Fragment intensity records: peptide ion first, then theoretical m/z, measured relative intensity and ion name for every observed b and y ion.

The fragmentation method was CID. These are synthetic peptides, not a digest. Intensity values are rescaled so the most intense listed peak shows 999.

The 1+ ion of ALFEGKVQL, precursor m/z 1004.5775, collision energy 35
332.1969 19 b3
359.2289 4 y3
461.2395 52 b4
487.3239 27 y4
518.2609 65 b5
544.3453 105 y5
646.3559 225 b6
673.3879 51 y6
745.4243 999 b7
820.4564 106 y7
873.4828 489 b8
933.5404 8 y8

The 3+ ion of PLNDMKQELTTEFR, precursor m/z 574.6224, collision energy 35
175.1190 9 y1
211.1441 77 b2
226.1186 3 y3++
276.6425 12 y4++
322.1874 230 y2
325.1870 57 b3
327.1663 20 y5++
350.1783 3 b6++
383.7083 6 y6++
414.2076 17 b7++
440.2140 201 b4
448.2296 6 y7++
451.2299 77 y3
478.7289 61 b8++
512.2589 32 y8++
535.2710 126 b9++
552.2776 247 y4
585.7948 28 b10++
636.3187 21 b11++
641.8267 327 y10++
653.3253 477 y5
699.3401 198 y11++
699.3494 198 b6
700.8400 74 b12++
756.3616 999 y12++
766.4094 149 y6
774.3741 6 b13++
812.9036 250 y13++
827.4080 14 b7
895.4520 96 y7
956.4506 24 b8
1023.5106 55 y8
1069.5347 26 b9
1151.6055 7 y9
1170.5823 4 b10
1271.6300 1 b11
1282.6460 1 y10
1397.6730 1 y11

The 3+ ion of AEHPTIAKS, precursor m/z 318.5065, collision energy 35
106.0499 55 y1
153.0946 8 y3++
169.5766 19 b3++
201.0870 90 b2
209.6366 28 y4++
218.1030 7 b4++
234.1448 23 y2
260.1605 42 y5++
268.6268 137 b5++
305.1819 276 y3
308.6869 999 y6++
338.1459 229 b3
360.6874 13 b7++
377.2163 378 y7++
418.2660 184 y4
424.7349 62 b8++
435.1987 19 b4
441.7376 481 y8++
519.3137 20 y5
536.2463 64 b5
616.3665 39 y6
649.3304 8 b6

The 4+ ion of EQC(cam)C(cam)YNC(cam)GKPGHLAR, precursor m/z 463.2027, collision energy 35
166.1045 4 y4+++
175.1190 11 y1
180.1237 2 y3++
185.1117 6 y5+++
217.4626 7 y6+++
246.1561 13 y2
258.1085 37 b2
260.1609 5 y7+++
277.1639 13 y5++
279.1681 29 y8+++
325.6903 179 y6++
332.5116 172 y9+++
359.2401 56 y3
370.5259 999 y10+++
418.1391 152 b3
418.2485 152 y8++
424.8804 26 y11+++
496.2990 9 y4
497.8569 9 b12+++
498.2638 70 y9++
535.5516 11 b13+++
553.3205 7 y5
555.2853 95 y10++
559.2307 30 b14+++
574.2537 17 y14+++
578.1697 20 b4
600.7151 22 b9++
636.8170 31 y11++
649.2416 8 b10++
650.3733 40 y6
716.8323 5 y12++
741.2331 13 b5
746.2817 3 b12++
778.4683 1 y7
802.8238 1 b13++
835.4897 1 y8
838.3423 6 b14++
855.2760 2 b6
1015.3066 1 b7
1072.3281 1 b8

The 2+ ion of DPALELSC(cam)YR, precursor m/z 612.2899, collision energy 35
175.1190 30 y1
213.0870 45 b2
284.1241 330 b3
338.1823 89 y2
349.6682 5 y5++
397.2082 317 b4
414.1895 12 y6++
470.7315 19 y7++
498.2129 273 y3
506.2500 66 y8++
526.2507 414 b5
554.7764 109 y9++
585.2449 643 y4
639.3348 530 b6
698.3290 516 y5
726.3668 154 b7
827.3716 999 y6
886.3975 50 b8
940.4557 237 y7
1011.4928 65 y8
1049.4608 69 b9
1108.5455 2 y9

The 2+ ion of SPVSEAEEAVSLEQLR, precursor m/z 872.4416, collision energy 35
284.1605 17 b3
288.2030 39 y2
371.1925 6 b4
416.2616 116 y3
500.2351 47 b5
545.3042 342 y4
571.2722 70 b6
587.3091 5 y10++
622.8277 4 y11++
658.3882 224 y5
687.3490 6 y12++
700.3148 80 b7
730.8650 6 y13++
745.4203 999 y6
780.3992 10 y14++
828.9256 7 y15++
829.3574 159 b8
844.4887 401 y7
900.3945 226 b9
915.5258 276 y8
999.4630 559 b10
1044.5684 200 y9
1086.4950 87 b11
1173.6110 170 y10
1199.5790 71 b12
1244.6481 154 y11
1328.6216 78 b13
1373.6907 39 y12
1456.6802 40 b14
1460.7228 86 y13
1559.7911 7 y14
1569.7643 51 b15

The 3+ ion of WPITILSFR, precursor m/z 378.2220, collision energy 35
175.1190 64 y1
205.1133 20 y3++
261.6554 36 y4++
284.1393 52 b2
318.1974 56 y5++
322.1874 135 y2
368.7213 999 y6++
397.2234 106 b3
409.2194 465 y3
425.2633 25 y7++
473.7896 41 y8++
498.2711 273 b4
522.3035 191 y4
611.3552 243 b5
635.3875 4 y5
736.4352 4 y6
811.4713 6 b7

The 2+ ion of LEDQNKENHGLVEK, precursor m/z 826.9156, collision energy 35
243.1339 42 b2
276.1554 55 y2
358.1609 32 b3
375.2238 122 y3
463.2405 3 y8++
486.2195 55 b4
486.2251 55 b8++
488.3079 62 y4
527.2880 18 y9++
545.3293 199 y5
583.2653 66 b10++
584.3094 61 y10++
600.2624 66 b5
639.8073 569 b11++
648.3387 221 y11++
682.3882 133 y6
689.3415 218 b12++
705.8522 999 y12++
728.3574 77 b6
753.8628 697 b13++
770.3735 90 y13++
796.4312 320 y7
857.4000 98 b7
925.4738 243 y8
971.4429 110 b8
1053.5687 133 y9
1108.5018 211 b9
1165.5232 57 b10
1167.6117 130 y10
1278.6073 214 b11
1377.6757 296 b12
1410.6971 30 y12
1506.7183 21 b13

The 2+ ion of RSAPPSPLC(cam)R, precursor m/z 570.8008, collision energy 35
175.1190 183 y1
244.1404 84 b2
255.1452 16 b5++
315.1775 315 b3
335.1496 70 y2
347.1876 15 b7++
365.1892 49 y6++
403.7296 14 b8++
412.2303 87 b4
413.7156 302 y7++
448.2337 14 y3
449.2342 12 y8++
483.7449 58 b9++
509.2831 53 b5
545.2864 215 y4
596.3151 653 b6
632.3185 48 y5
693.3679 23 b7
729.3712 202 y6
806.4519 540 b8
826.4240 820 y7
897.4611 427 y8
966.4825 609 b9
984.4931 999 y9

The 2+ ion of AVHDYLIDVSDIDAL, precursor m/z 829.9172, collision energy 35
308.1717 7 b3
318.1660 66 y3
406.7187 1 b7++
423.1987 18 b4
431.2500 159 y4
464.2322 8 b8++
513.7664 55 b9++
546.2770 44 y5
557.2824 30 b10++
586.2620 69 b5
614.7958 308 b11++
633.3090 255 y6
671.3379 183 b12++
699.3461 269 b6
728.8514 472 b13++
732.3774 91 y7
744.8644 2 y13++
764.3699 797 b14++
794.3987 40 y14++
812.4301 750 b7
847.4044 135 y8
927.4570 256 b8
960.4884 94 y9
1026.5255 999 b9
1073.5725 82 y10
1113.5575 225 b10
1228.5845 289 b11
1236.6359 8 y11
1341.6685 328 b12
1351.6627 6 y12
1456.6954 87 b13
1488.7217 2 y13
1527.7325 29 b14

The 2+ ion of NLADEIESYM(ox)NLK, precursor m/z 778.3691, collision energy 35
228.1343 50 b2
260.1969 14 y2
299.1714 79 b3
374.2398 97 y3
386.1889 2 y6++
414.1983 63 b4
507.2522 7 y8++
521.2752 241 y4
543.2409 173 b5
571.7736 6 y9++
629.2870 25 y10++
656.3250 311 b6
664.8055 78 y11++
684.3385 290 y5
721.3476 48 y12++
771.3705 374 y6
785.3676 39 b7
872.3996 85 b8
900.4131 999 y7
1013.4972 399 y8
1035.4629 71 b9
1142.5398 174 y9
1182.4983 97 b10
1257.5668 359 y10
1296.5413 35 b11
1328.6039 356 y11
1409.6254 133 b12

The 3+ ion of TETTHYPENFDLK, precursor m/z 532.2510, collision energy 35
188.1155 1 y3++
231.0975 92 b2
260.1969 111 y2
285.6295 2 b5++
318.6712 5 y5++
332.1452 8 b3
367.1612 16 b6++
375.2238 9 y3
383.1925 4 y6++
415.6876 7 b7++
431.7189 90 y7++
433.1929 8 b4
480.2089 13 b8++
513.2505 34 y8++
537.2303 6 b9++
570.2518 31 b5
581.7800 38 y9++
632.3038 45 y10++
636.3351 23 y5
668.2780 138 b11++
682.8277 999 y11++
724.8201 9 b12++
733.3151 43 b6
747.3490 56 y12++
765.3777 9 y6
830.3679 4 b7
862.4305 108 y7
959.4105 5 b8
1025.4939 10 y8
1073.4534 2 b9
1162.5527 1 y9
1220.5219 1 b10

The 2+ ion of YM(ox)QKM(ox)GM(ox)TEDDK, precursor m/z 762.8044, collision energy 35
262.1397 391 y2
311.1060 156 b2
377.1667 365 y3
386.1618 59 b6++
406.1606 28 y7++
439.1646 90 b3
479.6783 22 y8++
506.2093 107 y4
510.2034 145 b8++
567.2595 129 b4
574.7247 71 b9++
607.2570 404 y5
632.2382 120 b10++
681.2727 195 y11++
689.7516 305 b11++
714.2949 306 b5
754.2924 999 y6
811.3138 370 y7
918.3518 144 b7
958.3492 183 y8
1019.3995 31 b8
1086.4442 170 y9
1148.4421 89 b9
1214.5028 7 y10
1263.4690 674 b10
1361.5382 11 y11
1378.4960 186 b11